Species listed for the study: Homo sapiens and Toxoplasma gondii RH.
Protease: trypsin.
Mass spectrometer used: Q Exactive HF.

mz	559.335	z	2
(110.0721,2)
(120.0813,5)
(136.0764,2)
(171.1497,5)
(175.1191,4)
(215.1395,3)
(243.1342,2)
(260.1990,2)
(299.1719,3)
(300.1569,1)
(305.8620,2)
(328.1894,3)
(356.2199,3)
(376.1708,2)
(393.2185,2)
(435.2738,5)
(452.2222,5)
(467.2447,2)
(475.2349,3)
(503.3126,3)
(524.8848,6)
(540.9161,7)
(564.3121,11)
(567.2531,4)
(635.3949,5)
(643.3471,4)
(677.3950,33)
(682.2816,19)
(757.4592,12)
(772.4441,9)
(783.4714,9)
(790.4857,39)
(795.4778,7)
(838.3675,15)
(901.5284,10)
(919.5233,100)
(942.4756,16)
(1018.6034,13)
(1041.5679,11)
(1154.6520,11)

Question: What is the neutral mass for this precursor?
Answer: Using (m/z − 1.00728) × 2, the mass is 1116.655 Da.

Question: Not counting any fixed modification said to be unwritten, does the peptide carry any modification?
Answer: No, nothing to report.

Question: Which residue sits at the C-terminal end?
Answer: Arginine, i.e. R.

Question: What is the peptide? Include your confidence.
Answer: VVELLELFR
Confidence in the match: firm, 99%

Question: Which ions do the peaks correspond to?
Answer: 919.52 is y7, 790.49 is y6, 677.40 is y5, 1018.60 is y8, 564.31 is y4, 901.53 is y7-H2O, 435.27 is y3, 171.15 is a2, 120.08 is immonium F, 175.12 is y1, 328.19 is b3, 356.22 is internal ELL, 215.14 is internal EL-CO, 243.13 is internal EL